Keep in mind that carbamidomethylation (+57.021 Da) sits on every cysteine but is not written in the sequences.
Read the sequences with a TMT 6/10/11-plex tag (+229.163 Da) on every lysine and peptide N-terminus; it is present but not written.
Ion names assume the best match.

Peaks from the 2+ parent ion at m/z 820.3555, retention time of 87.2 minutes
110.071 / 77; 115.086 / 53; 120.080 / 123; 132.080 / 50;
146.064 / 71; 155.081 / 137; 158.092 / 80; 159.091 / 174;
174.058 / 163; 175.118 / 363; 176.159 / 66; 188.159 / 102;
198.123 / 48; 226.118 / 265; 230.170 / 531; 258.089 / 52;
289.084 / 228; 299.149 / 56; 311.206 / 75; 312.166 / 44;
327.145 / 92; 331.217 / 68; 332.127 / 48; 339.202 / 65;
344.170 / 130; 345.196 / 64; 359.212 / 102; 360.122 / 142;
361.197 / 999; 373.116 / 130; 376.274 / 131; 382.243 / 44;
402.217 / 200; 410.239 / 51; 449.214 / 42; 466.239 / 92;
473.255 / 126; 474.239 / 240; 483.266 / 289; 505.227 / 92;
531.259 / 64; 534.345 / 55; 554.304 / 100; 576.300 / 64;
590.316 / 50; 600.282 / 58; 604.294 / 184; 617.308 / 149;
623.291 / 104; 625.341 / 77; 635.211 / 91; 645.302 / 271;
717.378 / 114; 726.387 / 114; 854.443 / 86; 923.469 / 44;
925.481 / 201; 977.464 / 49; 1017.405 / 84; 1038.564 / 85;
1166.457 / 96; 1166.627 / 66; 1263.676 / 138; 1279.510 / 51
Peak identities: 175.118 (y1+ +R); 361.197 (y2+ +W); 623.291 (y4+ +FD); 1166.457 (y9+); 359.212 (b1+ +E); 474.239 (b2+ +D); 531.259 (b3+ +G); 645.302 (b4+ +N); 1017.405 (b7+ +PCD); 1279.510 (b9+ +FD); 158.092 (y1-NH3+); 344.170 (y2-NH3+); 331.217 (a1+); 617.308 (a4+); 373.116 (int PCD); 635.211 (int PCDFD); 120.080 (F immonium); 159.091 (W immonium); 230.170 (tag ion)
Ranked matches:
1. EDGNPCDFDWR, secure, 99%
Molecular formula: C67[13C]4H99N18[15N]O24S
Calculated mass: 1638.6936 Da
Precursor mass error: +1.8 ppm
Share of listed intensity explained: 46%
Bonds covered: 7 of 10
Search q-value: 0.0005
Source protein: Thioredoxin-related transmembrane protein 2 (TMX2, Q9Y320)
Residues: 54-64
Taxon: Homo sapiens
Observed mass: 1638.696 Da

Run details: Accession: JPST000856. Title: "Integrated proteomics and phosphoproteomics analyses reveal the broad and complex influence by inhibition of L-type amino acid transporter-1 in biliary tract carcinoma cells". Origin (species): Homo sapiens. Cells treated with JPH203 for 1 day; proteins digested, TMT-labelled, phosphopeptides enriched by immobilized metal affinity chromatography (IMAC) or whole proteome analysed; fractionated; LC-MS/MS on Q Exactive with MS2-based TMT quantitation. Conditions of this sample: strain: KKU-100; material: biliary tract cancer cells; extract: whole proteome. The proteins were cleaved with trypsin. Spectrometer: Q Exactive.